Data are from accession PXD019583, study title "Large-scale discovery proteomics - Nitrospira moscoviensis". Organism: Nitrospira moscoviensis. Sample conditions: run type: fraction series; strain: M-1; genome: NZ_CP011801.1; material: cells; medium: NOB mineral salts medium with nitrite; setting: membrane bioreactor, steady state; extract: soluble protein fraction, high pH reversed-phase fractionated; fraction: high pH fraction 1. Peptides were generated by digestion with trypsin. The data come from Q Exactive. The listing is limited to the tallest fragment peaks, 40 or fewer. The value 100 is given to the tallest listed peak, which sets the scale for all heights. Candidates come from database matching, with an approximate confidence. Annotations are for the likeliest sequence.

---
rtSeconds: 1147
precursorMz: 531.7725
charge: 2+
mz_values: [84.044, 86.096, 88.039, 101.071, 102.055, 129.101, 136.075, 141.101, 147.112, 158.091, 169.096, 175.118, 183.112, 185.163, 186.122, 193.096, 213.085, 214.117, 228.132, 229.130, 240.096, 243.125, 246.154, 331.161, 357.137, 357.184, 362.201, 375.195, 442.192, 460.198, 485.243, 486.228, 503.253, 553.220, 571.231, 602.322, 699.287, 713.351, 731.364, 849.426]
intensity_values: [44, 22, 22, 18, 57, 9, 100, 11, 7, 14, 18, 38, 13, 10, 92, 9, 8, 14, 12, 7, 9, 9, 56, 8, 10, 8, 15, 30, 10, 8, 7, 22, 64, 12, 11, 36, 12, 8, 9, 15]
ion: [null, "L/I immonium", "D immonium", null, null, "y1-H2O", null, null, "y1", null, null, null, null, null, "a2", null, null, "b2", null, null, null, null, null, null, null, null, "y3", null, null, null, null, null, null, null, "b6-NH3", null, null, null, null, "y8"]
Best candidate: NVDTSAINTK
Match confidence: fairly confident
Other possibilities: none in contention
Mods: none | Matched intensity: 23% | Cleavages seen: 3 of 9 | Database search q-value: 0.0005 | Source protein: Putative Outer membrane efflux protein (NITMOv2_3577, A0A0K2GGL0) | Location: 338-347 | Precursor neutral mass: 1061.530 Da